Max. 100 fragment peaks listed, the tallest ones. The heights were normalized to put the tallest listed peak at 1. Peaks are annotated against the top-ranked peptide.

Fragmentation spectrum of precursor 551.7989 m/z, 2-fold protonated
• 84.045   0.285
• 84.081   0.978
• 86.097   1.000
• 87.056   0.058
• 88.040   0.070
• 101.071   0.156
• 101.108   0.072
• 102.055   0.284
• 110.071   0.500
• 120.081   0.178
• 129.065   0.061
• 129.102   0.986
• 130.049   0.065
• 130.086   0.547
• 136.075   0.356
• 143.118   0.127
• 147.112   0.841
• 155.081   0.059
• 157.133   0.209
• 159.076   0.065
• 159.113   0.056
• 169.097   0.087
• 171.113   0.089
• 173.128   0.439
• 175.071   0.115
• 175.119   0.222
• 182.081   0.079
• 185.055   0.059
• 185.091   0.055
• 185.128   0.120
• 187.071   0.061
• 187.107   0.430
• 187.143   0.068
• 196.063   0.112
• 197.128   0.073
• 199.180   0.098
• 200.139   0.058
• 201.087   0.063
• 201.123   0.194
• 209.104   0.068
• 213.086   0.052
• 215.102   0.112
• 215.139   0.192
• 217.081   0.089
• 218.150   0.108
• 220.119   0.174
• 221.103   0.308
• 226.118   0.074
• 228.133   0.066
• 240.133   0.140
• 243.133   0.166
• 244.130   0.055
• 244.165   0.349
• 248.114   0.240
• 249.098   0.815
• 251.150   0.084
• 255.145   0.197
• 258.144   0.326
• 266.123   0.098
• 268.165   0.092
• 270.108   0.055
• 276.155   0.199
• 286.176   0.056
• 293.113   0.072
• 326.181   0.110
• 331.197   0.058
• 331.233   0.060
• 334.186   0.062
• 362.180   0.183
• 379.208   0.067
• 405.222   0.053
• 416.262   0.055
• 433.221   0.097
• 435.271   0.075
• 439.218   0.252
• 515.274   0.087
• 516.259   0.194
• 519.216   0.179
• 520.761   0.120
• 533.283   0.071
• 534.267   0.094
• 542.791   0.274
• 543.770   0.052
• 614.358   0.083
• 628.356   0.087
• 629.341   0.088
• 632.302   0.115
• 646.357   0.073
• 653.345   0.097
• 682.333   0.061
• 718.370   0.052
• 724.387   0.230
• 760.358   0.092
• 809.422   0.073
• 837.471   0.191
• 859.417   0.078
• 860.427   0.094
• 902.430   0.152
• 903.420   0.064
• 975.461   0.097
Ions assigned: 147.112 = y(1) +K | 276.155 = y(2) +E | 439.218 = y(3) +Y | 653.345 = y(5) +TI | 724.387 = y(6) +A | 837.471 = y(7) +L | 266.123 = b(2) +QH | 379.208 = b(3) +L | 129.102 = y(1)-18 | 130.086 = y(1)-17 | 258.144 = y(2)-18 | 248.114 = b(2)-18 | 249.098 = b(2)-17 | 362.180 = b(3)-17 | 433.221 = b(4)-17 | 533.283 = b(5)-18 | 534.267 = b(5)-17 | 809.422 = b(7)-18 | 405.222 = b(7)-18^2 | 101.071 = a(1) | 542.791 = p-18^2 | 268.165 = internal-LAT-18 | 286.176 = internal-LAT | 84.045 = E-18 immonium | 84.081 = K-17 immonium | 86.097 = L/I immonium | 101.108 = K immonium | 102.055 = E immonium | 110.071 = H immonium | 136.075 = Y immonium
Matches:
#1 QHLATIYEK 0.99
Modifications: none
Chemical formula: C50H79N13O15
Precursor error: +1.3 ppm
Explained intensity: 55%
Backbone bonds with an ion: 6 of 8
Organism: Danio rerio
Measured neutral mass: 1101.583 Da
Order not fixed by the main ion series: Q1-H2, T5-I6

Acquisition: The sample originates from Danio rerio. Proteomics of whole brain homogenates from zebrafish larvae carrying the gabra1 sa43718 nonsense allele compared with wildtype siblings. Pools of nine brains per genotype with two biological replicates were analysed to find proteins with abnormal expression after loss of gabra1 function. Experimental condition: material: whole brain homogenate. Enzyme used for proteolysis: trypsin. What were the spectra measured on? Q Exactive.